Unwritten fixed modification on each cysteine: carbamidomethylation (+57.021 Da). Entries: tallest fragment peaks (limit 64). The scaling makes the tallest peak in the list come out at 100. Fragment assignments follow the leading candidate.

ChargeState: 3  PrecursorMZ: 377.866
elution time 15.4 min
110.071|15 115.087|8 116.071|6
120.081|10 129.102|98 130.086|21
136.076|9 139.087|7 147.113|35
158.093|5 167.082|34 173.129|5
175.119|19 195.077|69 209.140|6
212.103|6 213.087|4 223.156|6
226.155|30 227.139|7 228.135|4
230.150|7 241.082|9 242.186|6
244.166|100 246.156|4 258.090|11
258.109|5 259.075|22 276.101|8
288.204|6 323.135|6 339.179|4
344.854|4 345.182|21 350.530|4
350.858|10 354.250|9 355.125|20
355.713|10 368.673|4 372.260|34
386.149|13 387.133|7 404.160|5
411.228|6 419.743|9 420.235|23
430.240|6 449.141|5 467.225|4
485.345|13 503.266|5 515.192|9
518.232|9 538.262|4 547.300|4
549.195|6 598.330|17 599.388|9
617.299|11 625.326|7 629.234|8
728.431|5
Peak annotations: 147.113 [y(1) +K], 244.166 [y(2) +P], 372.260 [y(3) +K], 485.345 [y(4) +L], 599.388 [y(5) +N], 728.431 [y(6) +E], 276.101 [b(2) +QM(ox)], 404.160 [b(3) +Q], 129.102 [y(1)-H2O], 130.086 [y(1)-NH3], 226.155 [y(2)-H2O], 227.139 [y(2)-NH3], 354.250 [y(3)-H2O], 355.713 [y(6)-H2O 2+], 419.743 [y(7)-H2O 2+], 420.235 [y(7)-NH3 2+], 212.103 [b(2)-CH4SO], 258.090 [b(2)-H2O], 259.075 [b(2)-NH3], 386.149 [b(3)-H2O], 387.133 [b(3)-NH3], 515.192 [b(4)-H2O], 629.234 [b(5)-H2O]
Proposed peptide: QM(ox)QENLKPK (near certain)
Modifications: oxidation on M2; Formula: C47H82N14O16S; Intensity explained: 55%; Bond coverage: 7 of 8; Taxon: Homo sapiens; Residues whose order the peaks leave open: Q1-M2

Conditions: Sample: Homo sapiens. Recorded for this sample: clinical group: histologically normal; time: adult; material: natural killer cells; extract: SDS-PAGE gel protein fractionation; method: gel fractionation, LTQ Orbitrap Elite; fraction: 07. Peptides were produced with trypsin as the protease. Fragmentation = HCD.